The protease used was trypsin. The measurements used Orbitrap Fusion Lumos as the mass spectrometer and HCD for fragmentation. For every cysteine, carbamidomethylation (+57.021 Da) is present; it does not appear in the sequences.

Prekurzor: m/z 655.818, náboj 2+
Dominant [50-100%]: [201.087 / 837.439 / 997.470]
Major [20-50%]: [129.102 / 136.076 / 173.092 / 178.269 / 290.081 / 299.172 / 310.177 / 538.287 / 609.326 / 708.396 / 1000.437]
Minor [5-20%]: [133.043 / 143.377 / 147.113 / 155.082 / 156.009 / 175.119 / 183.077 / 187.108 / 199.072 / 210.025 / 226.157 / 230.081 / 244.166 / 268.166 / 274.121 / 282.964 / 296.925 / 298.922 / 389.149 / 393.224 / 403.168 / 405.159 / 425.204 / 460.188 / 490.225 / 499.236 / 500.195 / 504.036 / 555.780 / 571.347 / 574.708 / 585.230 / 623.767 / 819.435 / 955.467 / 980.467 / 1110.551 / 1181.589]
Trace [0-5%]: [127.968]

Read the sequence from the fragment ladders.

In neutral form, the 2+ precursor at m/z 655.818 has a mass of 1309.621 Da.

y-ion ladder, read starting at the C-terminus, from H2O plus a proton (19.018):
y1 147.113: +128.095 = K
y2 310.177: +163.064 = Y
y3 425.204: +115.027 = D
y4 538.287: +113.083 = L/I
y5 609.326: +71.039 = A
y6 708.396: +99.070 = V
y7 837.439: +129.043 = E
y8 997.470: +160.031 = C(+57.02)
y9 1110.551: +113.081 = L/I
y10 1181.589: +71.038 = A
From the last y ion to the whole peptide (MH+): 129.04 = E

The peptide assignment is EAICEVALDYK, for which the calculated mass is 1309.622 Da. Caveat: nothing in these steps tells L from I.

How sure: 0.99
Peak assignments: 129.102 [y1-H2O]; 133.043 [imm(C(cam))]; 136.076 [imm(Y)]; 147.113 [y1]; 173.092 [a2]; 183.077 [b2-H2O]; 201.087 [b2]; 274.121 [internal IC]; 290.081 [internal CE]; 310.177 [y2]; 389.149 [internal CEV]; 403.168 [internal ICE]; 425.204 [y3]; 460.188 [internal CEVA]; 499.236 [y8²⁺]; 538.287 [y4]; 555.780 [y9²⁺]; 585.230 [b5-H2O]; 609.326 [y5]; 708.396 [y6]; 819.435 [y7-H2O]; 837.439 [y7]; 997.470 [y8]; 1110.551 [y9]; 1181.589 [y10]